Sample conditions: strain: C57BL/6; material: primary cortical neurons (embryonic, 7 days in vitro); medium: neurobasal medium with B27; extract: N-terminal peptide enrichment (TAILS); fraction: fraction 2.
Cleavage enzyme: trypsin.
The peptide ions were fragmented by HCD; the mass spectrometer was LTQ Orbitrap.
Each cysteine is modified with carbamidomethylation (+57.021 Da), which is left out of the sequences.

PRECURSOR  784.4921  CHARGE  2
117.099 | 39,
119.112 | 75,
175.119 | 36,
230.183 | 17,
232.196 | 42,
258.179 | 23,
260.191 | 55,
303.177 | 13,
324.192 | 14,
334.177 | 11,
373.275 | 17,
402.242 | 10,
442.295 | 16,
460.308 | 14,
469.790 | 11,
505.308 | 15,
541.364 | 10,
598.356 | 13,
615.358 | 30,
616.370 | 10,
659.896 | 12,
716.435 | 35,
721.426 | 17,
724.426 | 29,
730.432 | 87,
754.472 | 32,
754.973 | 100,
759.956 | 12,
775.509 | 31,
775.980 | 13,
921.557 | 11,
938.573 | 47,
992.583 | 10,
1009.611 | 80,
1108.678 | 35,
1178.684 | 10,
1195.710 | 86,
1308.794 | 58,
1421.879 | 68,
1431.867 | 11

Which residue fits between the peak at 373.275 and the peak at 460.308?
The difference is 87.033, which corresponds to serine (S), residue mass 87.032.

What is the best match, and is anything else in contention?
  [Dimethyl:2H(4)]-NLLSVAYK[Dimethyl:2H(4)]NVVGAR	90%

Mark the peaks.
ion	m/z
y11	1195.710
y9	1009.611
a1	119.112
y13	1421.879
y12	1308.794
b2	260.191
y8	938.573
a2	232.196
y1	175.119
y10	1108.678
y7	775.509
y6	615.358
b3	373.275
b4-H2O	442.295
y9++	505.308
b4	460.308
y11++	598.356
y3	303.177
parent-NH3++	775.980
internal-VAY	334.177
y8++	469.790
y11-NH3	1178.684
y9-NH3	992.583
y4	402.242
b5-H2O	541.364